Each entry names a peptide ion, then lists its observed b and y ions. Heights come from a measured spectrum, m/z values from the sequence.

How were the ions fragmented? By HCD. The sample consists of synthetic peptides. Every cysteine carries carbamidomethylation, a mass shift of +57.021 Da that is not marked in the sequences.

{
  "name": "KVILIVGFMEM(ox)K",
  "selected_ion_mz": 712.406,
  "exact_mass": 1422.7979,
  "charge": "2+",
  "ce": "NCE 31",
  "x": [147.113, 228.171, 294.148, 341.255, 423.191, 454.339, 554.231, 567.423, 666.491, 701.300, 758.321, 857.390, 970.474, 1001.622, 1083.558, 1196.642, 1295.710],
  "abundance": [20, 28, 40, 45, 8, 47, 19, 40, 22, 10, 77, 100, 68, 7, 56, 79, 18],
  "ion": ["y1", "b2", "y2", "b3", "y3", "b4", "y4", "b5", "b6", "y5", "y6", "y7", "y8", "b9", "y9", "y10", "y11"]
}

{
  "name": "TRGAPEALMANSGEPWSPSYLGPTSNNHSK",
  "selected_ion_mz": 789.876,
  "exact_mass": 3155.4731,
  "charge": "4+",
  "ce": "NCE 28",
  "x": [147.113, 342.177, 386.215, 398.719, 442.715, 464.239, 485.247, 591.285, 599.290, 600.296, 612.310, 683.347, 686.322, 701.341, 744.857, 796.431, 878.410, 884.422, 886.424, 924.429, 927.472, 941.444, 979.456, 998.509, 1022.972, 1054.528, 1108.526, 1385.648, 1401.676, 1488.708],
  "abundance": [25, 25, 18, 31, 13, 17, 8, 9, 11, 12, 22, 66, 18, 19, 27, 100, 15, 42, 87, 13, 42, 75, 13, 25, 10, 23, 17, 16, 41, 12],
  "ion": ["y1", "b7++", "b4", "b8++", "y8++", "b9++", "y4", "y16+++", "y5", "b12++", "b6", "b7", "y6", "y13++", "y14++", "b8", "b17++", "y8", "y16++", "y26+++", "b9", "y9", "y18++", "b10", "y19++", "y10", "b21++", "b14", "y13", "y14"]
}

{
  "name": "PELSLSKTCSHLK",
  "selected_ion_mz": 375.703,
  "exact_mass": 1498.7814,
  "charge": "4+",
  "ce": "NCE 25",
  "x": [147.113, 227.103, 260.197, 320.836, 340.187, 373.187, 414.205, 425.236, 427.219, 437.234, 480.750, 484.288, 537.292, 580.808, 644.318, 745.366],
  "abundance": [35, 40, 32, 17, 22, 22, 5, 6, 48, 31, 100, 9, 44, 74, 10, 38],
  "ion": ["y1", "b2", "y2", "y8+++", "b3", "y6++", "b11+++", "y11+++", "b4", "y7++", "y8++", "y4", "y9++", "y10++", "y5", "y6"]
}

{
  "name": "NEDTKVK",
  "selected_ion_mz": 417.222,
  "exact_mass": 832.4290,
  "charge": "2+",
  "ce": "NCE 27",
  "x": [147.113, 238.166, 244.093, 246.181, 295.679, 359.120, 360.200, 374.276, 460.167, 475.324, 588.262, 590.351, 687.331, 719.393],
  "abundance": [31, 1, 26, 18, 1, 5, 8, 5, 3, 24, 2, 100, 7, 35],
  "ion": ["y1", "y4++", "b2", "y2", "y5++", "b3", "y6++", "y3", "b4", "y4", "b5", "y5", "b6", "y6"]
}

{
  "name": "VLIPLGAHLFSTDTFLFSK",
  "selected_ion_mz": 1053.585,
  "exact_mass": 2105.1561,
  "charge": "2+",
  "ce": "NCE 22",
  "x": [213.160, 234.145, 326.244, 381.213, 593.402, 664.439, 742.413, 806.940, 890.967, 914.582, 937.017, 947.509, 1045.520, 1192.589, 1305.672, 1442.731, 1780.927],
  "abundance": [12, 4, 6, 9, 4, 4, 6, 4, 100, 9, 4, 13, 23, 10, 4, 4, 7],
  "ion": ["b2", "y2", "b3", "y3", "b6", "b7", "y6", "b15++", "y16++", "b9", "b17++", "y17++", "y9", "y10", "y11", "y12", "y16"]
}

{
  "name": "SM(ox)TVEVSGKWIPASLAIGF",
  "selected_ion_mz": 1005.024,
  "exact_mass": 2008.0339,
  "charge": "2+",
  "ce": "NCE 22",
  "x": [223.108, 235.075, 336.122, 336.192, 407.229, 435.191, 520.313, 564.233, 607.345, 663.302, 701.855, 745.371, 750.334, 775.435, 801.913, 807.355, 837.432, 888.519, 893.974, 922.485, 935.450, 1121.530, 1234.614, 1259.715, 1346.747, 1402.703, 1489.736, 1602.820, 1673.857],
  "abundance": [1, 1, 1, 8, 7, 1, 2, 3, 2, 6, 1, 7, 2, 62, 13, 1, 100, 3, 48, 26, 3, 3, 64, 1, 5, 3, 1, 4, 2],
  "ion": ["y2", "b2", "b3", "y3", "y4", "b4", "y5", "b5", "y6", "b6", "b13++", "b14++", "b7", "y8", "b15++", "b8", "b16++", "y9", "b17++", "b18++", "b9", "b10", "b11", "y12", "y13", "b13", "b14", "b15", "b16"]
}

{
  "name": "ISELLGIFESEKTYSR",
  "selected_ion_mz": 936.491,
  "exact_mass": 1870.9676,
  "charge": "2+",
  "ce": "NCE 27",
  "x": [175.119, 201.123, 262.151, 330.166, 443.250, 526.262, 556.334, 613.356, 630.317, 654.357, 658.828, 715.370, 726.440, 771.912, 783.400, 836.433, 870.432, 879.949, 999.474, 1146.543, 1259.627, 1316.648, 1429.732, 1671.859],
  "abundance": [5, 3, 4, 34, 45, 10, 12, 27, 3, 12, 23, 22, 12, 23, 6, 16, 19, 17, 26, 88, 20, 100, 28, 3],
  "ion": ["y1", "b2", "y2", "b3", "b4", "y4", "b5", "b6", "y10++", "y5", "y11++", "y12++", "b7", "y13++", "y6", "y14++", "y7", "y15++", "y8", "y9", "y10", "y11", "y12", "y14"]
}

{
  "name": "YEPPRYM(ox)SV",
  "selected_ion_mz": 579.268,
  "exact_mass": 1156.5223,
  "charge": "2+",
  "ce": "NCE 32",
  "x": [118.086, 205.118, 293.113, 384.689, 433.215, 671.318, 768.371, 865.424, 953.419, 994.466],
  "abundance": [2, 4, 23, 3, 100, 2, 45, 90, 1, 2],
  "ion": ["y1", "y2", "b2", "y6++", "y7++", "y5", "y6", "y7", "b7", "y8"]
}

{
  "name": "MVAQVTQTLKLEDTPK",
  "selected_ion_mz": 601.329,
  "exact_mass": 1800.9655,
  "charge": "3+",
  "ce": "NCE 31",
  "x": [147.113, 231.116, 244.166, 302.153, 345.213, 415.735, 460.240, 522.800, 586.830, 589.283, 637.354, 686.888, 702.367, 750.917, 786.436, 830.462, 835.970, 943.546, 1044.594, 1172.652, 1273.700, 1372.768],
  "abundance": [13, 39, 22, 7, 14, 1, 4, 1, 3, 3, 26, 34, 9, 18, 100, 5, 20, 4, 7, 3, 9, 4],
  "ion": ["y1", "b2", "y2", "b3", "y3", "y7++", "y4", "y9++", "y10++", "y5", "y11++", "y12++", "y6", "y13++", "y14++", "y7", "y15++", "y8", "y9", "y10", "y11", "y12"]
}